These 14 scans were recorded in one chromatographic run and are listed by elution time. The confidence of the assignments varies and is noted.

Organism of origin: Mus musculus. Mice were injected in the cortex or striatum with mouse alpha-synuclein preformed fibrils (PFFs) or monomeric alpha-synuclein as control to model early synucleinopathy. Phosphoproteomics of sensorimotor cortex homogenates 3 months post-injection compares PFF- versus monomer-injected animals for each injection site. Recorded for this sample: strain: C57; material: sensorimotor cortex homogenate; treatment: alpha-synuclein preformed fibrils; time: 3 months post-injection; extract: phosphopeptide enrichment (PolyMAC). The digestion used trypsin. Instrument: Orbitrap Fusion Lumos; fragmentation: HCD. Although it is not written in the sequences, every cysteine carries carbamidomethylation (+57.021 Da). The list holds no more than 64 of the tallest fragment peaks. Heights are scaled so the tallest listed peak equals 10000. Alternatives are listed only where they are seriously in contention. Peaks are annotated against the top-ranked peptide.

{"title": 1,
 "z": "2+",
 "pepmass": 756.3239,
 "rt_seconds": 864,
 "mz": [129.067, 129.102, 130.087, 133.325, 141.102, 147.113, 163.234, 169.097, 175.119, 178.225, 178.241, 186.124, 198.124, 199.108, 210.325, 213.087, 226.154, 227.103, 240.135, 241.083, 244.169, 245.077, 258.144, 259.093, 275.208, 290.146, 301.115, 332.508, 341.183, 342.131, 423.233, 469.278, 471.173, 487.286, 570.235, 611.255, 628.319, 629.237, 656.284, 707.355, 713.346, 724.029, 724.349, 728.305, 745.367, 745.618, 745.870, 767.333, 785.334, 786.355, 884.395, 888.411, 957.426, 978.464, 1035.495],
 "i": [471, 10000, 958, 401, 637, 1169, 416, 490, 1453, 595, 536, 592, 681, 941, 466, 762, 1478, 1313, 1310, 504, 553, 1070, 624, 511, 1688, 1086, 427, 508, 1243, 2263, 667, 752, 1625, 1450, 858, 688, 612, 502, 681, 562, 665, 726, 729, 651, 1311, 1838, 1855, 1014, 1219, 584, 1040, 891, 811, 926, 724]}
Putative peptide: none found

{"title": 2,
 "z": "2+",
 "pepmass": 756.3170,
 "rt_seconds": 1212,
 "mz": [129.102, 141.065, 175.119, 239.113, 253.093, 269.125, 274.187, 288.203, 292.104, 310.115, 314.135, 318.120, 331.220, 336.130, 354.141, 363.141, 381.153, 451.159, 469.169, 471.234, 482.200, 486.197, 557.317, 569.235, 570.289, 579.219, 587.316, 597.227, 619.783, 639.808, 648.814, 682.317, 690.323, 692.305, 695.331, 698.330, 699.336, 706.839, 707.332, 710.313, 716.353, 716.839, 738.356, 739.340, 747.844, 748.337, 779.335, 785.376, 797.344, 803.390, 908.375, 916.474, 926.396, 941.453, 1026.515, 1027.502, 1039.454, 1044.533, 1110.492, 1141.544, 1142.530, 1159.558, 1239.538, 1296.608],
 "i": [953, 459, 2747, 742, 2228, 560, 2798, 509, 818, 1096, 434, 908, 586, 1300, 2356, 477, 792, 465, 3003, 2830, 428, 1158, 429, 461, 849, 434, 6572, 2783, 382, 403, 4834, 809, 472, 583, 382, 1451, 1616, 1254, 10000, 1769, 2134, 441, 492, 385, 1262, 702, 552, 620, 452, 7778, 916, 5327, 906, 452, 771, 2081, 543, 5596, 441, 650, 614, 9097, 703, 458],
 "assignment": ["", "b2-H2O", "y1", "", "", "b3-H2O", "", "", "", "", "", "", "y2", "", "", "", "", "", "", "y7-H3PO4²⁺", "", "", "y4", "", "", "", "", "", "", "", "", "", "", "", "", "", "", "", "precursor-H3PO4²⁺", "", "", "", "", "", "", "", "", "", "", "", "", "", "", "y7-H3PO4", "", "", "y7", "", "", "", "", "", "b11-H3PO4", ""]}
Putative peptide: GTQADWES[Phospho]PERR
Assignment confidence: low, 60%
Alternative assignments: none in contention
Another precursor seems to contribute: DTHDQLSEPSEVR, 2+, precursor 756.85. Ions: y2 274.187, b3 354.141, b4 469.169, y5 587.316, b5 597.227, b6 710.313, y6 716.353, b7 797.344, y7 803.390, y8 916.474, y9 1044.533, y10 1159.558

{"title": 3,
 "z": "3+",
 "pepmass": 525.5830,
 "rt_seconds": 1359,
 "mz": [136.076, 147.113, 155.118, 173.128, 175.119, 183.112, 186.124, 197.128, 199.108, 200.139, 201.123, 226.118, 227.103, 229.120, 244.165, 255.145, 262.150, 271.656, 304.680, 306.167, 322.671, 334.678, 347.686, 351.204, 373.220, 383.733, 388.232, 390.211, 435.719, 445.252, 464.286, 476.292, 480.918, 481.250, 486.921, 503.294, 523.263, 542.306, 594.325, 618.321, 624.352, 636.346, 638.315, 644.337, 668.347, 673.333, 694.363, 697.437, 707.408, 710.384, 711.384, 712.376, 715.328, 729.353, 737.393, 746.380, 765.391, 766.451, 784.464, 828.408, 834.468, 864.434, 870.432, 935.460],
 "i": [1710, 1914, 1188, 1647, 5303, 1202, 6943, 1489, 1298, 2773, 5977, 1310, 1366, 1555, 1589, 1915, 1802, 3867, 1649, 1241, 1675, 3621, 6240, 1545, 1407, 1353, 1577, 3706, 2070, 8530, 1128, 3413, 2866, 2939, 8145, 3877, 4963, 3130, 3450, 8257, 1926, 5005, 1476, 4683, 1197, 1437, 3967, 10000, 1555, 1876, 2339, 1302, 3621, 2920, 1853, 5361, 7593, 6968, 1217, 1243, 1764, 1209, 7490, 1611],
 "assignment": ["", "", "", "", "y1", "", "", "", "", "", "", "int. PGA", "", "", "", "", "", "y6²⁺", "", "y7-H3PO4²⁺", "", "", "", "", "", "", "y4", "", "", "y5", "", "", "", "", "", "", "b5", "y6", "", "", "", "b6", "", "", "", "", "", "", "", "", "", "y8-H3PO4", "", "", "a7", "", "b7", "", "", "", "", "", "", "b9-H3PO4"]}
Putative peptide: GPRPDLETS[Phospho]PGAAAR
Assignment confidence: high, 95%
Alternative assignments: GPRPDLET[Phospho]SPGAAAR (very low, 5%)
The doubt is over which residue is modified.
Another precursor seems to contribute: KDPGPVIPEPEKDR, 3+, precursor 526.28. Ions: b6 594.325, y5 644.337, b7 707.408, y7 870.432

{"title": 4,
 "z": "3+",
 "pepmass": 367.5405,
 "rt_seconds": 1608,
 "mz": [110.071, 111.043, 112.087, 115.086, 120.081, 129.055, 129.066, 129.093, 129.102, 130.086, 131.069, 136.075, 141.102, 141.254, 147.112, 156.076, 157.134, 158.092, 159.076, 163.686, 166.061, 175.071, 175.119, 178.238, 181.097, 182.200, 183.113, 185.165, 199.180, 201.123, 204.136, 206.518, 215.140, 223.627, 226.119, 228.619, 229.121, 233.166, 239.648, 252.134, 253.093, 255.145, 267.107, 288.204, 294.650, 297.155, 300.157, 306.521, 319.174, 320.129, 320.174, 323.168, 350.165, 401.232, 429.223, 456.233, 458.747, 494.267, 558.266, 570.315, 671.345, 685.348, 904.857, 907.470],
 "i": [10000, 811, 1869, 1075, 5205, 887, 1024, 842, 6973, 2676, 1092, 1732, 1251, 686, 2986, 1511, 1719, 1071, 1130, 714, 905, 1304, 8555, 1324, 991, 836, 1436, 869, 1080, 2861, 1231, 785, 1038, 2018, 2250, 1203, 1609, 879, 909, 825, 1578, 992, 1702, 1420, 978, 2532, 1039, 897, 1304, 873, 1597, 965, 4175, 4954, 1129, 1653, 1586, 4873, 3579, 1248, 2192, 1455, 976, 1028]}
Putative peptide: unidentified

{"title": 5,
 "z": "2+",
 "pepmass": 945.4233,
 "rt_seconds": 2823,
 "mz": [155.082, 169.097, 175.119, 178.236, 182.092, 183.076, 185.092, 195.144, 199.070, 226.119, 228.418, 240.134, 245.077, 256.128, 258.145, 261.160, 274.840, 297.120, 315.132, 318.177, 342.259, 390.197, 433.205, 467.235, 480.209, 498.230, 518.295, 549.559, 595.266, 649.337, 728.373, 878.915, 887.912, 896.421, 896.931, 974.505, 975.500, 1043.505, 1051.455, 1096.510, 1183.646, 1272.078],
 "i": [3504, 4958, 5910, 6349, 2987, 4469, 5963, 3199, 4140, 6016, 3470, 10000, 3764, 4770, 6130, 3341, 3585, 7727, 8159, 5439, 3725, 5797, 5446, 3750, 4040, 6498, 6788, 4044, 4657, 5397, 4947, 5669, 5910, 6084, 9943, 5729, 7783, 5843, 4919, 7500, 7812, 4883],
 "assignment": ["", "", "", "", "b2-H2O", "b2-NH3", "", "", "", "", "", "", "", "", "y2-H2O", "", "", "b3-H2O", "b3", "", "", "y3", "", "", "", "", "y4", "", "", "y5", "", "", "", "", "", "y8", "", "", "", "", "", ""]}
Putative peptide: QADLSFSS[Phospho]PVEMKNEK
Assignment confidence: moderate, 75%
Alternative assignments: QADLSFS[Phospho]SPVEMKNEK (very low, 10%)
The doubt is over which residue is modified.

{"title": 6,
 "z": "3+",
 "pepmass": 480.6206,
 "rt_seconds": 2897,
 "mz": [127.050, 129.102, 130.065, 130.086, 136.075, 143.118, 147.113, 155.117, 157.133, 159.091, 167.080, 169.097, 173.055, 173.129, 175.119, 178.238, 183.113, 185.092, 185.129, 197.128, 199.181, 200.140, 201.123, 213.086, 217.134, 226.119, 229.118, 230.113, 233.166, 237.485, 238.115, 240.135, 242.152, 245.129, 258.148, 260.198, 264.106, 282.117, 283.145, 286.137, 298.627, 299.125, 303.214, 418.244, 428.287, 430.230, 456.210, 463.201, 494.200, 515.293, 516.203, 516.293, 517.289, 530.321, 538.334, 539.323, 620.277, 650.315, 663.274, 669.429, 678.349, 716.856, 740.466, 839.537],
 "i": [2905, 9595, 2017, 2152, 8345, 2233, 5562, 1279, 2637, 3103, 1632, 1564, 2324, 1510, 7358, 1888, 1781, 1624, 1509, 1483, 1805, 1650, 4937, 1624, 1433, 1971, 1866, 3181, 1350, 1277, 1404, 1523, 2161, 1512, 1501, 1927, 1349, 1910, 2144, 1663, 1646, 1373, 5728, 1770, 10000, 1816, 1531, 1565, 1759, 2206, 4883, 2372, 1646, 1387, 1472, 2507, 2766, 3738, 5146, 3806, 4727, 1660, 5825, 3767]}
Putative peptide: unidentified

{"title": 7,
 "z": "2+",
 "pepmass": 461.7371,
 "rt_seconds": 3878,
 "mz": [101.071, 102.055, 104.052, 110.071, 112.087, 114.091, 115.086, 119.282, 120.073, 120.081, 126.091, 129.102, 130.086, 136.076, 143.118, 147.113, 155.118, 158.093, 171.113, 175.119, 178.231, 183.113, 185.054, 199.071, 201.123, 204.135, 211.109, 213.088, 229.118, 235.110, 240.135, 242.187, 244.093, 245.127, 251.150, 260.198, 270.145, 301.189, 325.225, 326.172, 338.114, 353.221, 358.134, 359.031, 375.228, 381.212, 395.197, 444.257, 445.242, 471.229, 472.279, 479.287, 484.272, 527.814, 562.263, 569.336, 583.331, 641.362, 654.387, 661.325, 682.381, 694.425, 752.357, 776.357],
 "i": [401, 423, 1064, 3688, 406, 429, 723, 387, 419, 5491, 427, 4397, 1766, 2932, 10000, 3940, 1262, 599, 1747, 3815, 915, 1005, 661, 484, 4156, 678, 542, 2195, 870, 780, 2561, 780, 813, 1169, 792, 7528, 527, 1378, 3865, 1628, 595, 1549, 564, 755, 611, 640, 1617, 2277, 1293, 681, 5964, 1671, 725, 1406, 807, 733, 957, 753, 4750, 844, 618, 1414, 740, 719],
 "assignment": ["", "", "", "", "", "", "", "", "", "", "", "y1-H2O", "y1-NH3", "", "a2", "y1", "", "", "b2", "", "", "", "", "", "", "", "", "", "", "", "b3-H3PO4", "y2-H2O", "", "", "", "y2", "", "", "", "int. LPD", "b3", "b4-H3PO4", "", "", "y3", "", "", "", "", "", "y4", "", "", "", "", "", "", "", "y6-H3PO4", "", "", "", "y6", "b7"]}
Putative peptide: GLS[Phospho]LPDIK
Assignment confidence: high, 90%
Alternative assignments: none in contention

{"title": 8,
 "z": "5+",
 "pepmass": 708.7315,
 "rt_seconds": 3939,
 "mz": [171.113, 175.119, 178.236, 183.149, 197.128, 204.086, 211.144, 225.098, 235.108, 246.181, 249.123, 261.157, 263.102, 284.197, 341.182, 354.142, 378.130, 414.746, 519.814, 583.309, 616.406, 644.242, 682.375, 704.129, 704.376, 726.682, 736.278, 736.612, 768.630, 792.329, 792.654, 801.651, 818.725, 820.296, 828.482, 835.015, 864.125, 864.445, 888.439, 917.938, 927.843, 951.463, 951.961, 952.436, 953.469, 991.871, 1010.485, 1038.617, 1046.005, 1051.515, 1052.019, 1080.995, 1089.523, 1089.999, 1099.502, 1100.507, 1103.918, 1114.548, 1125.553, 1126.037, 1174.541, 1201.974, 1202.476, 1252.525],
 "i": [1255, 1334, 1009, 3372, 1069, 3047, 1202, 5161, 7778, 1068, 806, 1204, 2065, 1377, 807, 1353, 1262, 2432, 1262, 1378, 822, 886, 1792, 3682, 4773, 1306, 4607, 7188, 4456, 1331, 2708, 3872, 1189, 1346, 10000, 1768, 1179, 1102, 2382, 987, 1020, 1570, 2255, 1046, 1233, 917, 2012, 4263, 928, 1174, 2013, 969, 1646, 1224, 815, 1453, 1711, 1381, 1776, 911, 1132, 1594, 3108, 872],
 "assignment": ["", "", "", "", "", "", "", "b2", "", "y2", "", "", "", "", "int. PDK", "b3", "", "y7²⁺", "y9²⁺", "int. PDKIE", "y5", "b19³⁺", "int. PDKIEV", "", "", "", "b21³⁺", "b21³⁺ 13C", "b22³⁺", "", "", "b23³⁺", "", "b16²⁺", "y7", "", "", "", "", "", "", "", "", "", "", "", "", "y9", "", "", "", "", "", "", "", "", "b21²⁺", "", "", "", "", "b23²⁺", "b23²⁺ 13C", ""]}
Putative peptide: SHETDGGSAHGDEEDDGPHFEPVVPLPDKIEVK
Assignment confidence: high, 90%
Alternative assignments: none in contention

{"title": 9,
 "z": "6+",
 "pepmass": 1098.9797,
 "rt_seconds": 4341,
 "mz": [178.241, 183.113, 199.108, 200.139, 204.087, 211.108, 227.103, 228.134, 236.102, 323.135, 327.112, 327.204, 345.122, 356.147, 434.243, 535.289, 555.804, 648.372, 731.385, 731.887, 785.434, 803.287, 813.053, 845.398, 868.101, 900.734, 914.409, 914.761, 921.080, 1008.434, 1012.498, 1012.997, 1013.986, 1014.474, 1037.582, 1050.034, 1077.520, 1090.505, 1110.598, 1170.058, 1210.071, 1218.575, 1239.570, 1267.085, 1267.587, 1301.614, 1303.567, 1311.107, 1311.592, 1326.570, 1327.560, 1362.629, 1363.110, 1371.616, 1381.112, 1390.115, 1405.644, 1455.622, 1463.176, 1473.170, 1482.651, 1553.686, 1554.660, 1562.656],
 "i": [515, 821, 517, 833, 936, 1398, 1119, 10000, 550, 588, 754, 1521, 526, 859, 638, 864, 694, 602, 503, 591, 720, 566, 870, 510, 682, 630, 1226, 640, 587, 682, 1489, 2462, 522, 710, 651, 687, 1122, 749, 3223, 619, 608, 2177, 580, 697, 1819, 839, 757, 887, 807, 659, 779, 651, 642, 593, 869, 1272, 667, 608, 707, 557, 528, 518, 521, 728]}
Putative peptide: unknown

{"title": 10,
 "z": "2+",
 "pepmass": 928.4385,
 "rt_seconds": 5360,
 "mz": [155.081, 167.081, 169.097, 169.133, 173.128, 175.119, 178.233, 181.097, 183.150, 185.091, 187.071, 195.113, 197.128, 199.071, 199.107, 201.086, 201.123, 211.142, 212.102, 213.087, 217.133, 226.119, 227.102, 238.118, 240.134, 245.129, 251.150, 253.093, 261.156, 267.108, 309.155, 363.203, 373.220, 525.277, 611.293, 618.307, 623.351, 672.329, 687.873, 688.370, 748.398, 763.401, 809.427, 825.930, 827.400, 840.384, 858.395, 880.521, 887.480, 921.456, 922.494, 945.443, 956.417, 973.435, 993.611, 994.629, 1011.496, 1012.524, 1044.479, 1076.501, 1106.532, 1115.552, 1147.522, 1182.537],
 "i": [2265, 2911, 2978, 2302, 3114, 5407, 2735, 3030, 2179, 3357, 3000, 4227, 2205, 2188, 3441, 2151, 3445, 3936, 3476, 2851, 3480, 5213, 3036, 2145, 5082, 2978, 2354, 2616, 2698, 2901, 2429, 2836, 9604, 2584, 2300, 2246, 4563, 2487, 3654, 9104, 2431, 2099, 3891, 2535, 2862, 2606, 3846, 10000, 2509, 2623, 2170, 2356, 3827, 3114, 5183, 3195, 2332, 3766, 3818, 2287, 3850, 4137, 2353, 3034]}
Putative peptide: unknown

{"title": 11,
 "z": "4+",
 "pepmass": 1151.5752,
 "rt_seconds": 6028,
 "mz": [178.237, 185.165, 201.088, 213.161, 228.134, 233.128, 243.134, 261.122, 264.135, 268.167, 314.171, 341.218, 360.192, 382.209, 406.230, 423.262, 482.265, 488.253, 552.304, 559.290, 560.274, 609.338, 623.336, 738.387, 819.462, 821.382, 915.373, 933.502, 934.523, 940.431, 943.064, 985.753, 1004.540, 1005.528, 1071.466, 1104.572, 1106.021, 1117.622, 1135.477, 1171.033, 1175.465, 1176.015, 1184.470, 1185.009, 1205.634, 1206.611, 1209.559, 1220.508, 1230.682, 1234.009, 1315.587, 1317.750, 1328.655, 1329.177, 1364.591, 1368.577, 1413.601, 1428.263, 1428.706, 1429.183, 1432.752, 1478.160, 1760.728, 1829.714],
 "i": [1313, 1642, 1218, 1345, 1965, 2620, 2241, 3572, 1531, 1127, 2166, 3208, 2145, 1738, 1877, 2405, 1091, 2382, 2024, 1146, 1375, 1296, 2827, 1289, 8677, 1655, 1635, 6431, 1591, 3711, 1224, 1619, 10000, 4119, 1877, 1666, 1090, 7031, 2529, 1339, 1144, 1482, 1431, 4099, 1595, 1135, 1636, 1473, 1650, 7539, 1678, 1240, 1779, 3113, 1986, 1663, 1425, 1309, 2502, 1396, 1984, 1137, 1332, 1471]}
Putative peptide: not identified

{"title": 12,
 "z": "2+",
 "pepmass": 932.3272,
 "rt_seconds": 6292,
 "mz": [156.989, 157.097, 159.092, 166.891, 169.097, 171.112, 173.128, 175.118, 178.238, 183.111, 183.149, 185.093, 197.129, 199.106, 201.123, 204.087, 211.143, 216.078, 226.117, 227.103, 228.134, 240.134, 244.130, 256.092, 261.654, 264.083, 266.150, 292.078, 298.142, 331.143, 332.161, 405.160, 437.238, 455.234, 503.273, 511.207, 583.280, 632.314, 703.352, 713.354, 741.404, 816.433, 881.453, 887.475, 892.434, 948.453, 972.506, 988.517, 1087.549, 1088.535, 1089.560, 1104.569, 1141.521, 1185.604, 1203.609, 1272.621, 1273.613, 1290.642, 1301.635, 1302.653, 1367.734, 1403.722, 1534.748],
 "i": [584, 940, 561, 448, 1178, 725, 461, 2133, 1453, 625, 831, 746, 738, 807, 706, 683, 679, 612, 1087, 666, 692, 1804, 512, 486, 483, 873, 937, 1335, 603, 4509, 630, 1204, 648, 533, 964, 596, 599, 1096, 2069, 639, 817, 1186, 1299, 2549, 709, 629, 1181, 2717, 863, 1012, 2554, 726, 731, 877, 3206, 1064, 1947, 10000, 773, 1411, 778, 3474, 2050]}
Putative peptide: not identified
Several fragments fit a peptide of similar m/z: AVCMLSNTTAIAEAWAR, 2+, precursor 932.96. Ions: b2 171.112, y1 175.118, b3 331.143, y4 503.273, y5 632.314, y6 703.352, y7 816.433, y8 887.475, y9 988.517, y11 1203.609, y12 1290.642, y13 1403.722

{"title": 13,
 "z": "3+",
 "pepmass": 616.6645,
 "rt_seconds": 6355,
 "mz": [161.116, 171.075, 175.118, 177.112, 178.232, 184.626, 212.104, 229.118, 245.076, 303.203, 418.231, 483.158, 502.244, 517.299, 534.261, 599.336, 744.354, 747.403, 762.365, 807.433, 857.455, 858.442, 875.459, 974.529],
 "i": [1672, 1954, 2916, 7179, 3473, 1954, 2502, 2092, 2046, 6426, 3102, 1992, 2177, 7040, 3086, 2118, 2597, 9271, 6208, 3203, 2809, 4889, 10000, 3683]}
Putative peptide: no reliable match
Several fragments fit a peptide of similar m/z: LGFSEVELVQMVVDGVK, 3+, precursor 617.00. Ions: y3 303.203, y4 418.231, y5 517.299, y7 747.403, b7 762.365, y9 974.529

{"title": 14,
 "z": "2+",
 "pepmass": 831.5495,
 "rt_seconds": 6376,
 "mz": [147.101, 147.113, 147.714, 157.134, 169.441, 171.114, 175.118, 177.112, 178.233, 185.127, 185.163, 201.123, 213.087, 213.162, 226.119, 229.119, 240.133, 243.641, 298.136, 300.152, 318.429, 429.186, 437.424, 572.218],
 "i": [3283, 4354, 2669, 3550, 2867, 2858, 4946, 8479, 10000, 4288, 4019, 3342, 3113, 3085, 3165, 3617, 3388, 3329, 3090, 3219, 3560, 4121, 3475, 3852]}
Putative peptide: no peptide assigned